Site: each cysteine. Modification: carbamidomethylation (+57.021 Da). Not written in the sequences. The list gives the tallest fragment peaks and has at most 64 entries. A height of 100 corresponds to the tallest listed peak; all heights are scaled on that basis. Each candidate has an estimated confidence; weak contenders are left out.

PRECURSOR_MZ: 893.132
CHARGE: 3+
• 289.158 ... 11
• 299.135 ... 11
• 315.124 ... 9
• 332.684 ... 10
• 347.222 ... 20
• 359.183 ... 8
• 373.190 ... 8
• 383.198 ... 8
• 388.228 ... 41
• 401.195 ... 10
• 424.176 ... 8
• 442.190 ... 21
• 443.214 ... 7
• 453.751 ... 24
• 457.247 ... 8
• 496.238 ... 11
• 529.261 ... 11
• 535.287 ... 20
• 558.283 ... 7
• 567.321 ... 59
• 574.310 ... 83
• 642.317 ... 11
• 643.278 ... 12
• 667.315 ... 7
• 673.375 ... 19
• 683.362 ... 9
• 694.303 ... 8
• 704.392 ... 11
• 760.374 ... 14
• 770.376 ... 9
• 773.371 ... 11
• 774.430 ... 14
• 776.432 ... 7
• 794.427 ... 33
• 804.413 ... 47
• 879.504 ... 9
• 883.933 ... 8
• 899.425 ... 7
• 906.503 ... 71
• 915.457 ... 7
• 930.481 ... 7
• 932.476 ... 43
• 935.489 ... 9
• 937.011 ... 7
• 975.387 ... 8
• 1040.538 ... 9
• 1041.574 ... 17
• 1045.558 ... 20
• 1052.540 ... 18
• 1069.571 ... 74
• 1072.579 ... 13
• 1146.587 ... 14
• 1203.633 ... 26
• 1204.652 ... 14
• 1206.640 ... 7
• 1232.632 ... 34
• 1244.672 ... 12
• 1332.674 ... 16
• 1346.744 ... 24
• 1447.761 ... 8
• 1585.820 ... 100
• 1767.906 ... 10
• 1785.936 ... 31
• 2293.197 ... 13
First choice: RAEPLPEIYYIEGTLQMVWVNR
ID confidence: firm, 99%
Modifications: none
Chemical formula: C123H189N31O34S
Calculated mass: 2676.3734 Da
Share of listed intensity explained: 52%
Bond coverage: 14 of 21
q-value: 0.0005
Protein match: Zona pellucida-binding protein 1 (Zpbp, Q62522)
Neutral mass: 2676.374 Da
Matched peaks: 289.158 = y2; 373.190 = LQM internal; 388.228 = y3; 453.751 = b8++; 535.287 = b9++; 567.321 = b5; 574.310 = y4; 673.375 = y5; 804.413 = y6; 906.503 = b8; 915.457 = y7-NH3; 932.476 = y7; 1041.574 = a9; 1045.558 = y8; 1052.540 = b18++; 1069.571 = b9; 1146.587 = y9; 1203.633 = y10; 1232.632 = b10; 1332.674 = y11

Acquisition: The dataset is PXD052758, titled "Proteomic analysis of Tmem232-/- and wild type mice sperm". This sample is of Mus musculus origin. Conditions of this sample: material: sperm from caudal epididymis; time: 8 weeks old; multiplexed genotypes: Tmem232 knockout and wild type. Enzyme: trypsin. Instrument used: timsTOF Pro. Where isotope peaks gave a fragment's charge, it was converted to its singly charged m/z.